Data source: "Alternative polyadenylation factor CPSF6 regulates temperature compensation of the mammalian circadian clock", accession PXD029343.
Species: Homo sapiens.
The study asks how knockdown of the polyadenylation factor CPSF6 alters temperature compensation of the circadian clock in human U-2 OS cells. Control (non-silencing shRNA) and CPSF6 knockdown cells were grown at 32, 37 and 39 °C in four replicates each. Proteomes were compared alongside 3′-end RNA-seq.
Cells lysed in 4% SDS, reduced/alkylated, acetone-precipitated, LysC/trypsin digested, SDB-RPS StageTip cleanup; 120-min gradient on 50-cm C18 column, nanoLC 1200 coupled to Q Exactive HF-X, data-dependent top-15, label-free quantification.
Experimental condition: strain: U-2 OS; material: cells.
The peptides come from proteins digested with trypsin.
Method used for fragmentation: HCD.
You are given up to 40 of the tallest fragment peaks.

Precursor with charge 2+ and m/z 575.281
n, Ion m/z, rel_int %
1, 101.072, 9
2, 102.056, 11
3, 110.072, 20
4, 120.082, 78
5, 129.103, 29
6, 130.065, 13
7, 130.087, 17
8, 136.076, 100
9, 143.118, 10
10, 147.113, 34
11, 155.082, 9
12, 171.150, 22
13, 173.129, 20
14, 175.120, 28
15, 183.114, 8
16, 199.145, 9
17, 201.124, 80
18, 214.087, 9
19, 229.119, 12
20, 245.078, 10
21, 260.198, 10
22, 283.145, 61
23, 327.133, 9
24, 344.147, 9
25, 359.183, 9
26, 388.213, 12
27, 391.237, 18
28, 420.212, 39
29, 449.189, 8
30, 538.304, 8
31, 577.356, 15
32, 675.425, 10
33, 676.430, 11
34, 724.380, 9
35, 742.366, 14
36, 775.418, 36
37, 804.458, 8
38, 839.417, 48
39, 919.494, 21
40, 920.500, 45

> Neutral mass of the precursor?
Multiplying (m/z − 1.00728) by 2 gives a neutral mass of 1148.547 Da.

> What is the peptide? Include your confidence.
1. YFPGM[+15.9949]FPFK - near certain

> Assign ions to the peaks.
120.082 F immonium
129.103 y(1)-H2O
130.087 y(1)-NH3
136.076 Y immonium
147.113 y(1)
155.082 int. PG
283.145 a(2)
388.213 y(7)-CH4SO²⁺
391.237 y(3)
420.212 y(7)²⁺
449.189 int. FPGM[+15.9949]
538.304 y(4)
742.366 y(6)
775.418 y(7)-CH4SO
839.417 y(7)

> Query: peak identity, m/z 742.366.
The ion at m/z 742.366 is y(6), corresponding to the last 6 residues (GMFPFK), charge 1+.